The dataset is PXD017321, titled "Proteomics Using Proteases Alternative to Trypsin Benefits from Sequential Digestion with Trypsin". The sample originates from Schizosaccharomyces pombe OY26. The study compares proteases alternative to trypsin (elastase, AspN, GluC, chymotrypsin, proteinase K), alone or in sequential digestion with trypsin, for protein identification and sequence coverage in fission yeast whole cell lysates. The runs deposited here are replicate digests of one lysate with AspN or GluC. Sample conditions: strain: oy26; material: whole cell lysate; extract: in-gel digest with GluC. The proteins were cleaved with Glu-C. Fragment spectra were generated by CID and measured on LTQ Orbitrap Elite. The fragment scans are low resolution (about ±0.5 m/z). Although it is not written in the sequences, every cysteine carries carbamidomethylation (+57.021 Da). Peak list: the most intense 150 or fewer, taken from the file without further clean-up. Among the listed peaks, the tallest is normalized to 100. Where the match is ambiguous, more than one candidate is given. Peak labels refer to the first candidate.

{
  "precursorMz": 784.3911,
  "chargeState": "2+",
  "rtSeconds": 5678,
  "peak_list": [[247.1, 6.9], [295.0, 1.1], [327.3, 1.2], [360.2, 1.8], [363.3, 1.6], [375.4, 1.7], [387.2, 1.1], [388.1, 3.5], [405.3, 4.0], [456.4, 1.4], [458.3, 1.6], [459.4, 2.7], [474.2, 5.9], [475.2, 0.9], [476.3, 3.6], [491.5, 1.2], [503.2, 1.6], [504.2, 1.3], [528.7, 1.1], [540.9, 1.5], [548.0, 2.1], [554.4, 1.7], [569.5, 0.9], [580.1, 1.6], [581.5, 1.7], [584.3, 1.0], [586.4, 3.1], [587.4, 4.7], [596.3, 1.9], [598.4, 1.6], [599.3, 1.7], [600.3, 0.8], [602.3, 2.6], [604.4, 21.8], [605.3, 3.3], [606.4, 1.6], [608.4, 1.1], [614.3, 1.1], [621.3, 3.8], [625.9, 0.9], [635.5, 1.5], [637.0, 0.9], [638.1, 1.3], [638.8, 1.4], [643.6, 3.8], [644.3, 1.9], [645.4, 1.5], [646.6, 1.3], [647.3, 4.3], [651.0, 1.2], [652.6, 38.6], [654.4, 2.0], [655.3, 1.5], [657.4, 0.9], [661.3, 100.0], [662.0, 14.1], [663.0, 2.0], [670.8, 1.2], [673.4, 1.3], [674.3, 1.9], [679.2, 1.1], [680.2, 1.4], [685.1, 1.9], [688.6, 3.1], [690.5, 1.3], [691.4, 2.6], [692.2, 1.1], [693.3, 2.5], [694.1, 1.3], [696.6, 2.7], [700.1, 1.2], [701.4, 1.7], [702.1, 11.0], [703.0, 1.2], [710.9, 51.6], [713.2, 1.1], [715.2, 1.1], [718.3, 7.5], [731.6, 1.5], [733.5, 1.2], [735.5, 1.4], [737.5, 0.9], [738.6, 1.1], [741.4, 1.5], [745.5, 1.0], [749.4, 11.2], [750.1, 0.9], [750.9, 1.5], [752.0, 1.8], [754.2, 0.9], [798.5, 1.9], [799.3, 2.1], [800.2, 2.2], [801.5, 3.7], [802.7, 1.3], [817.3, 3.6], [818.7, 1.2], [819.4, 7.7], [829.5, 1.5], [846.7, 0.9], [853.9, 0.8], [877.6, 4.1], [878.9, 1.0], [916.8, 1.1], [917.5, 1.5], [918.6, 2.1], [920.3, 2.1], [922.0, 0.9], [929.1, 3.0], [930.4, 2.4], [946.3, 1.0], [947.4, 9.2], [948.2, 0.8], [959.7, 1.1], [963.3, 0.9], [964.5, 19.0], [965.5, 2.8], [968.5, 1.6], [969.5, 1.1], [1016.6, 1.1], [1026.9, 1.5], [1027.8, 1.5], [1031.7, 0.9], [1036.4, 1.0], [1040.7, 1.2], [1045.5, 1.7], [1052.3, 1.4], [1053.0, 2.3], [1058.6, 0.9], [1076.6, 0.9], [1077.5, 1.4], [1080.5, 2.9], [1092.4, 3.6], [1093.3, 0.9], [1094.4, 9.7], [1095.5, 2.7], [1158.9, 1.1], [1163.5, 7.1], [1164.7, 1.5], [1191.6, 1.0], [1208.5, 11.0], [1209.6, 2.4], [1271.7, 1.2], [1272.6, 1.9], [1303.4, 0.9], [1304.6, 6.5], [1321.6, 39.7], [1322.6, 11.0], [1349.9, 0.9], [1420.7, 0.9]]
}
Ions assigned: 247.1: y2, 388.1: b3-NH3, 405.3: b3, 474.2: y4, 475.2: y4 M+1, 476.3: b4, 587.4: b5-NH3, 604.4: b5, 605.3: b5 M+1, 621.3: y5, 691.4: b6, 692.2: b6 M+1, 749.4: y6, 801.5: b7-H2O, 802.7: b7-H2O M+1, 819.4: b7, 930.4: b8-NH3, 947.4: b8, 964.5: y8, 965.5: y8 M+1, 1092.4: y9, 1093.3: y9 M+1, 1094.4: b9, 1095.5: b9 M+1, 1163.5: y10, 1164.7: y10 M+1, 1208.5: b10, 1209.6: b10 M+1, 1304.6: b11-NH3, 1321.6: b11, 1322.6: b11 M+1
Interpretation: QIYAQSQQFNIVE
How sure: near certain, 99%
Formula: C70H106N18O23; Calculated mass: 1566.7678 Da; Precursor error: -0.1 ppm; Matched intensity: 35%; Backbone bonds with an ion: 9 of 12; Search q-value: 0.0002; Protein match: Uncharacterized protein C553.10 (SPCC553.10, O74947); Protein positions: 100-112